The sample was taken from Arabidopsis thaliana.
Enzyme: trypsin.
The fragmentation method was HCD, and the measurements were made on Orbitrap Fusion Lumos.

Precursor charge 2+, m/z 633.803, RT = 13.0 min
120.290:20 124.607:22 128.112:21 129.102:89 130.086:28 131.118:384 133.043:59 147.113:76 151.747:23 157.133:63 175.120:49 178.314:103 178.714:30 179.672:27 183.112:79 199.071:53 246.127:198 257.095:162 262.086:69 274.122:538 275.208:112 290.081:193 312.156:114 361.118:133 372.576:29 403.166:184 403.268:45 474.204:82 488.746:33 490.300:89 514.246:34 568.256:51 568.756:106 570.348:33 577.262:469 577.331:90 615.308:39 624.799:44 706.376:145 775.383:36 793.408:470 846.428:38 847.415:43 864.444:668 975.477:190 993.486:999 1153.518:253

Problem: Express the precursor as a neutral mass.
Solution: Computed: 1265.591 Da. Method: (m/z − 1.00728) × 2.

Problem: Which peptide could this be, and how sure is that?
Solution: LC[Carbamidomethyl]EASESSQKK 99%

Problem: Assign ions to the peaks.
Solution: 129.102: y1-H2O; 130.086: y1-NH3; 133.043: imm(C(cam)); 147.113: y1; 246.127: a2; 262.086: C[Carbamidomethyl]E-CO internal; 274.122: b2; 275.208: y2; 290.081: C[Carbamidomethyl]E internal; 361.118: C[Carbamidomethyl]EA internal; 403.166: b3; 403.268: y3; 474.204: b4; 490.300: y4; 568.256: y10-H2O++; 577.262: y10++; 577.331: y5; 624.799: parent-H2O++; 706.376: y6; 793.408: y7; 846.428: y8-H2O; 847.415: y8-NH3; 864.444: y8; 975.477: y9-H2O; 993.486: y9; 1153.518: y10

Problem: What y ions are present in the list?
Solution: y1, y2, y3, y4, y5, y6, y7, y8, y9 and y10.

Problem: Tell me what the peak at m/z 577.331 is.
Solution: m/z 577.331 is due to y5, that is, the last 5 residues (SSQKK), charge 1+.

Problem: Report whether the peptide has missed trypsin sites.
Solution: 1 skipped, after K10.

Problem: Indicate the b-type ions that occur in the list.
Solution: b2, b3 and b4.